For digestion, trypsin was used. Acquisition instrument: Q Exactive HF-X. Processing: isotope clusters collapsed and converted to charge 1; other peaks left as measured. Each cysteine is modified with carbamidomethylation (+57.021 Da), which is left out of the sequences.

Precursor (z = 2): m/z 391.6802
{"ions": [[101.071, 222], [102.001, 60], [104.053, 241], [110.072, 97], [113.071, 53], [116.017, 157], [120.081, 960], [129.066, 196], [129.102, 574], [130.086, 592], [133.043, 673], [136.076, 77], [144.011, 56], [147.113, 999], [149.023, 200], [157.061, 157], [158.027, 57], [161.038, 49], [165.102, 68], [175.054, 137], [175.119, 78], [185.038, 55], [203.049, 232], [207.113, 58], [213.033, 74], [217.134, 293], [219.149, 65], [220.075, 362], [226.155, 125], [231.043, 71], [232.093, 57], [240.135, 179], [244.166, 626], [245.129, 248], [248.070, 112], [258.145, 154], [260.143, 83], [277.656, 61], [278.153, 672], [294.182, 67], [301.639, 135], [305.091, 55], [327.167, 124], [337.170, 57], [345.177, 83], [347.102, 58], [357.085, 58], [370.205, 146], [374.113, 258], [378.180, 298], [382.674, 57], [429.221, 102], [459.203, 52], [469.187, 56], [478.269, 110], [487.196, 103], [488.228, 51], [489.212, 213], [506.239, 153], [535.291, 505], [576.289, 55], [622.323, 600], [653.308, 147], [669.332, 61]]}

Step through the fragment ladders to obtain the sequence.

Since the precursor at m/z 391.6802 has charge 2+, its neutral mass is 781.346 Da.

Take water plus a proton (19.018) as the start and read the y series from the C-terminus:
y1 147.113: +128.095 = K
y2 278.153: +131.040 = M
y4 478.269: +200.116 = a gap that may be L/I + S, or T + V (this step gives no order)
y5 535.291: +57.022 = G
y6 622.323: +87.032 = S
What remains between the final y ion and the whole peptide (MH+)? 160.03 = C(+57.02)

Series: b; read from: N-terminus; start: a proton (1.007):
b2 248.070: +247.063 = a gap that may be C(+57.02) + S (this step gives no order)
b3 305.091: +57.021 = G

Result: CSG(200.116 Da)MK, incomplete where a mass is shown.

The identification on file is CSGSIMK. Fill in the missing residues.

Gap 200.116 -> SI (200.116)
Its calculated mass is 781.346 Da, and the precursor gives 781.346.

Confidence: confident, 98%
Peak annotations: y1 at 147.113 | a1 at 133.043 | y2 at 278.153 | y6 at 622.323 | y1-NH3 at 130.086 | y1-H2O at 129.102 | y5 at 535.291 | a2 at 220.075 | b4-H2O at 374.113 | Imm-M at 104.053 | internal GSI-H2O at 240.135 | internal GSI at 258.145 | b2 at 248.070 | y4 at 478.269 | b5-H2O at 487.196 | y2-H2O at 260.143 | internal SGSI at 345.177 | p-H2O(2+) at 382.674 | internal SGS at 232.093 | b3 at 305.091